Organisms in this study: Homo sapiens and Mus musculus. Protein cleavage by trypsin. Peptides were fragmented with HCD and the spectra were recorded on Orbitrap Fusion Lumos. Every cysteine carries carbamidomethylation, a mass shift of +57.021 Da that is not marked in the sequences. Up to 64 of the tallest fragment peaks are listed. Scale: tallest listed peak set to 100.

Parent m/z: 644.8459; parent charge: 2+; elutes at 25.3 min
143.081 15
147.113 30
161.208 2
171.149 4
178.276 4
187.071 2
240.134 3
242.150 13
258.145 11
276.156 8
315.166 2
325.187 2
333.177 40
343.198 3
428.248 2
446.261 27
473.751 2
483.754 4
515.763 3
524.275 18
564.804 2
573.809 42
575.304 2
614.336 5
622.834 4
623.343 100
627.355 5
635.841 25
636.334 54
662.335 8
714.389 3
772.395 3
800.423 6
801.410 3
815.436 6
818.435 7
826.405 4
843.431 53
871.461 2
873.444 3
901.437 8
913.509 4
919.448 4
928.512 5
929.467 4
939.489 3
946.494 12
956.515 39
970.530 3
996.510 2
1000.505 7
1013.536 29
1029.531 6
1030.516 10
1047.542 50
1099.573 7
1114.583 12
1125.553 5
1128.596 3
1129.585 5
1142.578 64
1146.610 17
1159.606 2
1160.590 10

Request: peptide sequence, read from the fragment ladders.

The uncharged mass of the precursor at m/z 644.8459 (2+) is 1287.677 Da.

Reading from the C-terminal end, the y series starts at water plus a proton (19.018):
y1 147.113: +128.095 = K
y2 276.156: +129.043 = E
y3 333.177: +57.021 = G
y4 446.261: +113.084 = L/I
y5 575.304: +129.043 = E
y6 662.335: +87.031 = S
y7 818.435: +156.100 = R
y8 946.494: +128.059 = Q
y9 1047.542: +101.048 = T
y10 1146.610: +99.068 = V
Last y -> MH+ (whole peptide): 142.07 = a gap consistent with A + A

b ions: N-terminus first, starting mass one proton (1.007):
b 143.081: +142.074 = a gap consistent with A + A
b 242.150: +99.069 = V
b 343.198: +101.048 = T
b 627.355: +284.157 = possibly Q + R
b 714.389: +87.034 = S
b 843.431: +129.042 = E
b 956.515: +113.084 = L/I
b 1013.536: +57.021 = G
b 1142.578: +129.042 = E
The last b ion falls 128.10 short of MH+ minus water, which corresponds to K

Result: {142.074}VTQRSELGEK, incomplete where a mass is shown. L is written for L/I.

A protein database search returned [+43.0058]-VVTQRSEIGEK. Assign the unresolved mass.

142.074 Da is [+43.0058]-V, whose residues add up to 142.074.
Its calculated mass is 1287.678 Da, and the precursor gives 1287.677.

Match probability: 90%
Annotated peaks:
  147.113 y1
  276.156 y2
  333.177 y3
  446.261 y4
  575.304 y5
  662.335 y6
  818.435 y7
  946.494 y8
  473.751 y8++
  1047.542 y9
  524.275 y9++
  1146.610 y10
  573.809 y10++
  143.081 b1
  242.150 b2
  343.198 b3
  627.355 b5
  714.389 b6
  843.431 b7
  956.515 b8
  1013.536 b9
  1142.578 b10
  258.145 y2-H2O
  315.166 y3-H2O
  428.248 y4-H2O
  800.423 y7-H2O
  801.410 y7-NH3
  929.467 y8-NH3
  1029.531 y9-H2O
  1030.516 y9-NH3
  515.763 y9-NH3++
  1128.596 y10-H2O
  1129.585 y10-NH3
  564.804 y10-H2O++
  325.187 b3-H2O
  826.405 b7-NH3
  939.489 b8-NH3
  996.510 b9-NH3
  1125.553 b10-NH3
  815.436 a7
  1114.583 a10
  635.841 parent-H2O++
  636.334 parent-NH3++
  187.071 internal GE